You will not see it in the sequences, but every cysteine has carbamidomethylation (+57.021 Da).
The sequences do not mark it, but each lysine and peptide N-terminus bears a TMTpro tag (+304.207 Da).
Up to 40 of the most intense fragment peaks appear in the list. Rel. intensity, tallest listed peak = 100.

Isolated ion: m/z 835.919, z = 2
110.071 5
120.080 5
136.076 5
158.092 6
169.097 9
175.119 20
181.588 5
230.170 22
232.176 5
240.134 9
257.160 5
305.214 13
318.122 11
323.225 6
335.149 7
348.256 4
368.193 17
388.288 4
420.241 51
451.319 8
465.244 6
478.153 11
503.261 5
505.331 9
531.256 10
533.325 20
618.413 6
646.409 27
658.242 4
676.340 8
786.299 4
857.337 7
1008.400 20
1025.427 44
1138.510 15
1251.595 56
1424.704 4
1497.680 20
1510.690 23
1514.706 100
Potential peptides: {"DLLPAAQYCCR": "99%"}
Monoisotopic mass: 1669.8241 Da
Share of listed intensity explained: 62%
Bond coverage: 8 of 10
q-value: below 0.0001
Protein: Fibronectin type III domain-containing protein 3B (Fndc3b, Q6NWW9)
Protein positions: 829-839
Organism: Mus musculus
Observed mass: 1669.823 Da
Peaks accounted for:
* 175.119 = y1
* 335.149 = y2
* 658.242 = y4
* 786.299 = y5
* 857.337 = y6
* 1025.427 = y8
* 1138.510 = y9
* 1251.595 = y10
* 420.241 = b1
* 533.325 = b2
* 646.409 = b3
* 158.092 = y1-17
* 318.122 = y2-17
* 478.153 = y3-17
* 1008.400 = y8-17
* 505.331 = a2
* 618.413 = a3
* 169.097 = PA internal
* 240.134 = PAA internal
* 368.193 = PAAQ internal
* 531.256 = PAAQY internal
* 136.076 = imm. Y
* 305.214 = cleaved tag

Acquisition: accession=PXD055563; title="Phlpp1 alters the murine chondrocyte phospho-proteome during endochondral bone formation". Sample species: Mus musculus. The sample: material: chondrocytes; extract: total protein (unenriched); fraction: 05. Protease: trypsin. Acquired on Orbitrap Fusion Lumos.